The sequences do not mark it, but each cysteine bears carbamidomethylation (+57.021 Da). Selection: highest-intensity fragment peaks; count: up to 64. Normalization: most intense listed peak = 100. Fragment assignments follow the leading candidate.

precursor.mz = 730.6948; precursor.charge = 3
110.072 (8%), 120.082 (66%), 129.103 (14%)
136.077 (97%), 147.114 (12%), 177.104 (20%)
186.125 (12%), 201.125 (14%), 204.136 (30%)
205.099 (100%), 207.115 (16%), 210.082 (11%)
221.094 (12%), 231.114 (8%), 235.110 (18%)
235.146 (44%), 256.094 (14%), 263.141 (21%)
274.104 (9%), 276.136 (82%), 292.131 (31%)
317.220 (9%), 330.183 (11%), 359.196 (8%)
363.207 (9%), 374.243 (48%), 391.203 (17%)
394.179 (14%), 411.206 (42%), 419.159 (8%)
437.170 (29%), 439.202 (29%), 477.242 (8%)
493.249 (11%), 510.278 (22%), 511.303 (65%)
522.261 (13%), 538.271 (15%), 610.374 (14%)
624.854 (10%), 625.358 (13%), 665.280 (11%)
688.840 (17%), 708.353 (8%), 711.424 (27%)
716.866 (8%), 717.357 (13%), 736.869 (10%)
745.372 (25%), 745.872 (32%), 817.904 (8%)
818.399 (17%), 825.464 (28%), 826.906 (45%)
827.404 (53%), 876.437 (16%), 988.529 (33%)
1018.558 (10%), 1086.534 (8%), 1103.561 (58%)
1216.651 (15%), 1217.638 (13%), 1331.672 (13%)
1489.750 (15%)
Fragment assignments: b2+ 205.099; imm. Y 136.077; b3+ 276.136; imm. F 120.082; y5+ 511.303; y10+ 1103.561; y15++ isotope 827.404; y4+ 374.243; y15++ 826.906; internal YV-CO 235.146; a4+ 411.206; y9+ 988.529; y14++ isotope 745.872; internal GAY 292.131; y2+ 204.136; b4+ 439.202; internal YGTD 437.170; y8+ 825.464; y7+ 711.424; y14++ 745.372; a5+ 510.278; internal YV 263.141; a2+ 177.104; internal AY 235.110; y15-NH3++ 818.399; internal GAYV 391.203; y16++ 876.437; internal AY-CO 207.115; y14+ 1489.750; b5+ 538.271; y11+ 1216.651; internal GTD-H2O 256.094; y1-H2O+ 129.103; y6+ 610.374; internal TV 201.125; y12+ 1331.672; internal YG 221.094; y2-H2O+ 186.125; y1+ 147.114; y3+ 317.220; internal GTD 274.104; y13++ 716.866; y10-NH3+ 1086.534; y15-H2O++ 817.904; imm. H 110.072; y13-NH3++ 708.353
Interpretation: FGAYVYGTDIDYNTVHGLGK
Certainty: 0.99
Close rivals: none in contention
Mods: none
Calculated monoisotopic mass: 2189.0429 Da
Mass error: +9.0 ppm
Matched intensity: 87%
Backbone bonds with an ion: 18 of 19
Species: Homo sapiens
Order not shown by the fragments: F1-G2

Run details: Species of origin: Homo sapiens. The experiment used HCD for fragmentation.